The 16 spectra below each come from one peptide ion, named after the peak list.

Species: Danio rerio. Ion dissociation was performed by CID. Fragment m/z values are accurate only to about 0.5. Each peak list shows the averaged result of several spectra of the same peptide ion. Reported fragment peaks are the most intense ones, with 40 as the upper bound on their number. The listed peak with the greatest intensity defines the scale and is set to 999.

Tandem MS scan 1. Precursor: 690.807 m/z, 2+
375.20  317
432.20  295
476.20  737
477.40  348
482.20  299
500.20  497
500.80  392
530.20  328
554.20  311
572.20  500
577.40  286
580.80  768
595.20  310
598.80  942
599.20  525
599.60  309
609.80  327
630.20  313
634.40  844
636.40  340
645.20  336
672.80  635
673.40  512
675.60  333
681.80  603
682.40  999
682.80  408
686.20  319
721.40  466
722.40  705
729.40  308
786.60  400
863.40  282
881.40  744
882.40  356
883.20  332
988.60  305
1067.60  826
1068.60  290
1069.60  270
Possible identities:
- ALEGEC(cam)SGTTEAR (very strong, 99%)
Mods: carbamidomethylation on C6
Formula: C53H89N17O24S
Share of listed intensity explained: 42%
Assignments:
375.20  y3
476.20  y4
577.40  y5
634.40  y6
721.40  y7
881.40  y8
1067.60  y10
598.80  y11 2+
500.20  b5
863.40  y8-H2O
432.20  y8-H2O 2+
482.20  b5-H2O
681.80  precursor-H2O 2+
882.40  y8 isotope
1068.60  y10 isotope

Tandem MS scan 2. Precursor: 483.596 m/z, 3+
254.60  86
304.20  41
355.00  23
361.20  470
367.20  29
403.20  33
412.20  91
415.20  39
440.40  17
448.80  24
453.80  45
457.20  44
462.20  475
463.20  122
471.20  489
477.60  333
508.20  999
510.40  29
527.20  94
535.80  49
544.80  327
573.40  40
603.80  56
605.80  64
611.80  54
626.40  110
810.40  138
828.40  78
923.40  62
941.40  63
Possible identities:
- LLNSVVDSLFGER (very strong, 99%)
Mods: none
Formula: C64H105N17O21
Share of listed intensity explained: 90%
Assignments:
304.20  y2
361.20  y3
508.20  y4
254.60  y4 2+
355.00  y6 2+
412.20  y7 2+
611.80  y11 2+
527.20  b5
626.40  b6
828.40  b8
941.40  b9
471.20  b9 2+
544.80  b10 2+
573.40  b11 2+
403.20  y7-H2O 2+
510.40  b5-NH3
810.40  b8-H2O
923.40  b9-H2O
535.80  b10-H2O 2+
462.20  y8 2+ or b9-H2O 2+
477.60  precursor-H2O 3+

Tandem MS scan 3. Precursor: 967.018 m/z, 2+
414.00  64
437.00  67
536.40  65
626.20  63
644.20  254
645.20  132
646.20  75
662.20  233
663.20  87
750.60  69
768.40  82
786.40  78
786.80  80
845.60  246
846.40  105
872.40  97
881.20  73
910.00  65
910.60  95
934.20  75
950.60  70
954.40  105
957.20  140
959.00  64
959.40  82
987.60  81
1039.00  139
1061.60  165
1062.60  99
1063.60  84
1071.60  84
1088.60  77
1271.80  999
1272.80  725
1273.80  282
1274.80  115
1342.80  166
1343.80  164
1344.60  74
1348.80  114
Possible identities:
- MMVTGAAPISEPVLTFLR (strong, 90%)
Mods: none
Formula: C87H145N21O24S2
Share of listed intensity explained: 64%
Assignments:
536.40  y4
845.60  y7
1061.60  y9
1271.80  y11
1342.80  y12
786.80  y15 2+
662.20  b7
872.40  b9
959.40  b10
1088.60  b11
644.20  b7-H2O
645.20  b7-H2O isotope
663.20  b7 isotope
846.40  y7 isotope
1062.60  y9 isotope
1272.80  y11 isotope
1343.80  y12 isotope

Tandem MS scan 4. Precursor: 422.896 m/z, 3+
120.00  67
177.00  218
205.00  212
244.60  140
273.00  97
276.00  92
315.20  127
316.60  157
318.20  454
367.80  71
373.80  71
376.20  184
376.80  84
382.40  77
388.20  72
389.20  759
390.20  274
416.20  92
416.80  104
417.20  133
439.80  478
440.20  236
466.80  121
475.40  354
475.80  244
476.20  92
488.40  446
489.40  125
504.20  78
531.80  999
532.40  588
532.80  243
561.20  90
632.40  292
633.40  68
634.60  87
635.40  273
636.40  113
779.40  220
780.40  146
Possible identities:
- GFLGEQFVLEK (very strong, 99%)
Mods: none
Formula: C60H91N13O17
Share of listed intensity explained: 65%
Assignments:
276.00  y2
389.20  y3
488.40  y4
635.40  y5
382.40  y6 2+
475.40  y8 2+
531.80  y9 2+
205.00  b2
504.20  b5
632.40  b6
316.60  b6 2+
779.40  b7
439.80  b8 2+
561.20  b10 2+
177.00  a2
318.20  b3 or y5 2+
417.20  precursor-H2O 3+
120.00  imm. F
489.40  y4 isotope
633.40  b6 isotope
636.40  y5 isotope

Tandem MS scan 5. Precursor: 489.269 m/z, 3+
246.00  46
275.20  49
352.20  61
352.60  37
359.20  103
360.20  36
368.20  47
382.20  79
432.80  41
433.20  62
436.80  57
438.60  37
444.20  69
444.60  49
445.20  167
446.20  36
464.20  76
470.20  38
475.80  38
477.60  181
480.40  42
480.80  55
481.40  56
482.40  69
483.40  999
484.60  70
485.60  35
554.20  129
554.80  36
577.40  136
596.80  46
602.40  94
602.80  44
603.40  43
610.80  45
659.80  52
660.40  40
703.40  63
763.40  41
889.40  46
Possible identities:
- LHNVIWTNELAR (very strong, 99%)
Mods: none
Formula: C66H104N20O18
Share of listed intensity explained: 64%
Assignments:
246.00  y2
359.20  y3
602.40  y5
703.40  y6
352.20  y6 2+
889.40  y7
445.20  y7 2+
464.20  b4
577.40  b5
763.40  b6
382.20  b6 2+
432.80  b7 2+
554.20  b9 2+
610.80  b10 2+
470.20  y4-H2O
483.40  precursor-H2O 3+
360.20  y3 isotope

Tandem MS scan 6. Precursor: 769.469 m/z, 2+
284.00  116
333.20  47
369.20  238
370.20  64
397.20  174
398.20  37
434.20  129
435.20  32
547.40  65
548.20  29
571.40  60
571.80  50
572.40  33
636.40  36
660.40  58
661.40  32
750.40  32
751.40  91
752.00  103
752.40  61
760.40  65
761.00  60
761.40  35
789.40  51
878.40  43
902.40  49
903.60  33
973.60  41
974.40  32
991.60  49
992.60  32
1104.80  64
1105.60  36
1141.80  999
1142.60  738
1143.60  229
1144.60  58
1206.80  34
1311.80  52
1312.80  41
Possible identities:
- LIGIPAALELITTGR (very strong, 99%)
Mods: none
Formula: C70H124N18O20
Share of listed intensity explained: 58%
Taxon: Danio rerio
Assignments:
333.20  y3
434.20  y4
660.40  y6
789.40  y7
902.40  y8
1141.80  y11
571.40  y11 2+
1311.80  y13
284.00  b3
397.20  b4
636.40  b7
878.40  b9
991.60  b10
1104.80  b11
369.20  a4
760.40  precursor-H2O 2+
398.20  b4 isotope
435.20  y4 isotope
661.40  y6 isotope
903.60  y8 isotope
992.60  b10 isotope
1312.80  y13 isotope

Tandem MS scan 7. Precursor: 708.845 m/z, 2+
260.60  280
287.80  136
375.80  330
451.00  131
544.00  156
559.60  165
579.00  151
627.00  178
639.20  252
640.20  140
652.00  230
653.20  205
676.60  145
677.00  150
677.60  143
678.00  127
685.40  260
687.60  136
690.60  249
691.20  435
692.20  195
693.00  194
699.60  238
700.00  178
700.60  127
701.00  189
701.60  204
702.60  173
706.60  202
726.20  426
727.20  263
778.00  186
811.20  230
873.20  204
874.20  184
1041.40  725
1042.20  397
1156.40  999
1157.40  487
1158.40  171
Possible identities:
- IM(ox)DPAFSSTYLR (very strong, 99%)
Mods: oxidation on M2
Formula: C63H97N15O20S
Share of listed intensity explained: 47%
Assignments:
451.00  y3
639.20  y5
726.20  y6
873.20  y7
1041.40  y9
1156.40  y10
544.00  b5
691.20  b6
699.60  precursor-H2O 2+
640.20  y5 isotope
692.20  b6 isotope
727.20  y6 isotope
1157.40  y10 isotope

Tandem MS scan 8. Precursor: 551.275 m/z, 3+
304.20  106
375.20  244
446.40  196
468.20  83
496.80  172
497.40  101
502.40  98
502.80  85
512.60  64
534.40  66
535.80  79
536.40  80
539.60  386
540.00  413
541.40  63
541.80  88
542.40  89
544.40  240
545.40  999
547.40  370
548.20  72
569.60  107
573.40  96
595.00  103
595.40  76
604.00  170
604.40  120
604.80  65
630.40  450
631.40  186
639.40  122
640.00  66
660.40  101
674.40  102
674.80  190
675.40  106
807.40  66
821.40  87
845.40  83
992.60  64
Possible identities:
- QMEQISQFLTAAER (very strong, 99%)
Mods: none
Formula: C70H114N20O24S
Share of listed intensity explained: 62%
Assignments:
304.20  y2
375.20  y3
446.40  y4
547.40  y5
660.40  y6
807.40  y7
468.20  y8 2+
630.40  b5
845.40  b7
992.60  b8
496.80  b8 2+
604.00  b10 2+
639.40  b11 2+
674.80  b12 2+
502.80  y9-H2O 2+
544.40  b9-H2O 2+
595.00  b10-H2O 2+
545.40  precursor-H2O 3+
631.40  b5 isotope

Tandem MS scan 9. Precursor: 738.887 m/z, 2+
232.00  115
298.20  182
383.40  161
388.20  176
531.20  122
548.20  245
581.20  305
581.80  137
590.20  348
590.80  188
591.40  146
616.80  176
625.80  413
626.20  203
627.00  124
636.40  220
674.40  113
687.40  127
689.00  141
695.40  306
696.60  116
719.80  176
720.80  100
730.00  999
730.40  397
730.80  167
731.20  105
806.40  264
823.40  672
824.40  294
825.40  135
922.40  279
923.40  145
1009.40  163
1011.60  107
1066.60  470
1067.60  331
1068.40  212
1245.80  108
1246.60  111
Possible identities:
- LLALGSVQM(ox)C(cam)GVGR (very strong, 99%)
Mods: oxidation on M9 and carbamidomethylation on C10
Formula: C61H109N19O19S2
Share of listed intensity explained: 65%
Assignments:
232.00  y2
388.20  y4
548.20  y5
695.40  y6
823.40  y7
922.40  y8
1009.40  y9
1066.60  y10
590.20  y11 2+
625.80  y12 2+
298.20  b3
531.20  y5-NH3
806.40  y7-NH3
616.80  y12-H2O 2+
636.40  b7-H2O
730.00  precursor-H2O 2+
696.60  y6 isotope
824.40  y7 isotope
923.40  y8 isotope
1067.60  y10 isotope

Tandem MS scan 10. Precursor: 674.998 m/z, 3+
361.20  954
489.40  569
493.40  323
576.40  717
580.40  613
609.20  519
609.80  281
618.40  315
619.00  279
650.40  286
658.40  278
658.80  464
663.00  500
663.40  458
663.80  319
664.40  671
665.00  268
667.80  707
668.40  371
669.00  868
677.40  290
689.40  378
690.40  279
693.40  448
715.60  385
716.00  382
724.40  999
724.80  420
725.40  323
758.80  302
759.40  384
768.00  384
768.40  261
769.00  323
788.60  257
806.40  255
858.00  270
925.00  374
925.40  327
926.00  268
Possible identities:
- EIADM(ox)TESLGTAVISQWR (strong, 90%)
Mods: oxidation on M5
Formula: C86H139N23O31S
Share of listed intensity explained: 36%
Assignments:
361.20  y2
489.40  y3
689.40  y5
788.60  y6
677.40  b6
806.40  b7
618.40  b12 2+
667.80  b13 2+
768.00  b15 2+
925.00  b17 2+
576.40  y4 or b5
724.40  b14 2+ or y13 2+

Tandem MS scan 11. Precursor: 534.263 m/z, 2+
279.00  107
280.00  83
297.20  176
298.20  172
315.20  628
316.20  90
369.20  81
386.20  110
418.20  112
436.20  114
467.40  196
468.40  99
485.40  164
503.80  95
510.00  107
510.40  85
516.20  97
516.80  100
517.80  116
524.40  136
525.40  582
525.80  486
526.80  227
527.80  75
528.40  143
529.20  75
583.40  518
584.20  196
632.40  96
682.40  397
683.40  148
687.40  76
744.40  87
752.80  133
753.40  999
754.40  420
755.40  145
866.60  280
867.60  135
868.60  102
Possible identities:
- NSIAVFEC(cam)K (very strong, 99%)
Mods: carbamidomethylation on C8
Formula: C46H74N12O15S
Share of listed intensity explained: 64%
Assignments:
436.20  y3
583.40  y4
682.40  y5
753.40  y6
866.60  y7
315.20  b3
386.20  b4
485.40  b5
632.40  b6
418.20  y3-H2O
297.20  b3-H2O
369.20  b4-NH3
467.40  b5-H2O
744.40  b7-NH3
525.40  precursor-H2O 2+
683.40  y5 isotope
754.40  y6 isotope
867.60  y7 isotope

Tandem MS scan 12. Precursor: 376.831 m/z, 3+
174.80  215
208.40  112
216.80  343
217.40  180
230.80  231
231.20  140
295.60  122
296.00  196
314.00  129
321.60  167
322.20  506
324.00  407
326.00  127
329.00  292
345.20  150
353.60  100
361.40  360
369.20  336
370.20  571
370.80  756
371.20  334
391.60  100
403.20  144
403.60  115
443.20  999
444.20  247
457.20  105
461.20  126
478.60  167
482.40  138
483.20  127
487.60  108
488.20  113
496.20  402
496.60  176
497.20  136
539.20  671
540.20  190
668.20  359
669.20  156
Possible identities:
- HWHEGC(cam)FR (very strong, 99%)
Mods: carbamidomethylation on C6
Formula: C50H65N17O12S
Share of listed intensity explained: 38%
Assignments:
322.20  y2
539.20  y4
668.20  y5
403.20  y6 2+
496.20  y7 2+
461.20  b3
231.20  b3 2+
295.60  b4 2+
324.00  b2 or b5 2+
370.80  precursor-H2O 3+
540.20  y4 isotope
669.20  y5 isotope

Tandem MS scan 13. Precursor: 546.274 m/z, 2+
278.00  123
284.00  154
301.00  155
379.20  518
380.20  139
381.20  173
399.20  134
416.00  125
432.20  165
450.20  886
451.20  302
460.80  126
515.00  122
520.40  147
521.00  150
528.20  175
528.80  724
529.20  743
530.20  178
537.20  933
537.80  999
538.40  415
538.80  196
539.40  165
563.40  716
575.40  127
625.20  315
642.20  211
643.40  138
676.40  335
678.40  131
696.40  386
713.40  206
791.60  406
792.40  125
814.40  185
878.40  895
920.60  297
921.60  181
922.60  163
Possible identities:
- GNEDLLATMK (very strong, 99%)
Mods: none
Formula: C45H78N12O17S
Share of listed intensity explained: 58%
Assignments:
278.00  y2
379.20  y3
450.20  y4
563.40  y5
676.40  y6
791.60  y7
920.60  y8
460.80  y8 2+
301.00  b3
416.00  b4
529.20  b5
642.20  b6
713.40  b7
814.40  b8
432.20  y4-H2O
284.00  b3-NH3
399.20  b4-NH3
537.20  precursor-H2O 2+
380.20  y3 isotope
451.20  y4 isotope
530.20  b5 isotope
792.40  y7 isotope
921.60  y8 isotope

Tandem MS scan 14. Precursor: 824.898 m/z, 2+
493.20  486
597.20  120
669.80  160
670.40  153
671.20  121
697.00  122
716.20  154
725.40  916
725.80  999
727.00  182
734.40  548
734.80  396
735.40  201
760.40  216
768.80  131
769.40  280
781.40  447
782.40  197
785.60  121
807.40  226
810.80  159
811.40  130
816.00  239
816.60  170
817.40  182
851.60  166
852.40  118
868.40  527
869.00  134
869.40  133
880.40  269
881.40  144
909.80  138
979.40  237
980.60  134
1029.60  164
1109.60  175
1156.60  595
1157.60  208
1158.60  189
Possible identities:
- LNPDTEVVC(cam)GAPTIY (strong, 90%)
Mods: carbamidomethylation on C9
Formula: C72H113N17O25S
Share of listed intensity explained: 38%
Taxon: Danio rerio
Assignments:
493.20  y4
781.40  y7
880.40  y8
979.40  y9
670.40  b6
769.40  b7
868.40  b8
1156.60  b11
816.00  precursor-H2O 2+
782.40  y7 isotope
881.40  y8 isotope
980.60  y9 isotope
1157.60  b11 isotope

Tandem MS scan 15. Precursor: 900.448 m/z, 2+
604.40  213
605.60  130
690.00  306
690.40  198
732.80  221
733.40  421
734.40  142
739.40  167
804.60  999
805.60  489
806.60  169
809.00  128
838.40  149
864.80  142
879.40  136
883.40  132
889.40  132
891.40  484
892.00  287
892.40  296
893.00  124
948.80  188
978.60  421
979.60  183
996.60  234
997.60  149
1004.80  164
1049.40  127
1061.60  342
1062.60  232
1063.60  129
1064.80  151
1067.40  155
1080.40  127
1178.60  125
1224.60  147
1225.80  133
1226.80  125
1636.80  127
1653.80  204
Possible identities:
- ALFEDYGTVAEC(cam)AIIK (very strong, 99%)
Mods: carbamidomethylation on C12
Formula: C81H126N18O26S
Share of listed intensity explained: 52%
Assignments:
604.40  y5
733.40  y6
804.60  y7
1061.60  y10
1224.60  y11
739.40  b6
996.60  b9
1067.40  b10
1653.80  b15
879.40  b8-H2O
1178.60  b11-H2O
891.40  precursor-H2O 2+
734.40  y6 isotope
805.60  y7 isotope
997.60  b9 isotope
1062.60  y10 isotope

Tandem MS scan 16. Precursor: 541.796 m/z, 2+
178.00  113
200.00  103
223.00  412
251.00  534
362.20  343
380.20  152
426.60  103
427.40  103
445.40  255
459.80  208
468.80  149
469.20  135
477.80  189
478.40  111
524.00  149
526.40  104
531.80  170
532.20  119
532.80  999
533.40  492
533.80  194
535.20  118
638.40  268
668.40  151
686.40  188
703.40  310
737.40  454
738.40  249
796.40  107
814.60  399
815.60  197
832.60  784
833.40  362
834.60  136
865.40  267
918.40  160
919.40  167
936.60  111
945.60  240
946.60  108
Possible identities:
- HIEEEVKAK (very strong, 99%)
Mods: none
Formula: C47H79N13O16
Share of listed intensity explained: 58%
Assignments:
445.40  y4
703.40  y6
832.60  y7
945.60  y8
251.00  b2
380.20  b3
638.40  b5
737.40  b6
865.40  b7
936.60  b8
468.80  b8 2+
686.40  y6-NH3
362.20  b3-H2O
532.80  precursor-H2O 2+
738.40  b6 isotope
833.40  y7 isotope
946.60  y8 isotope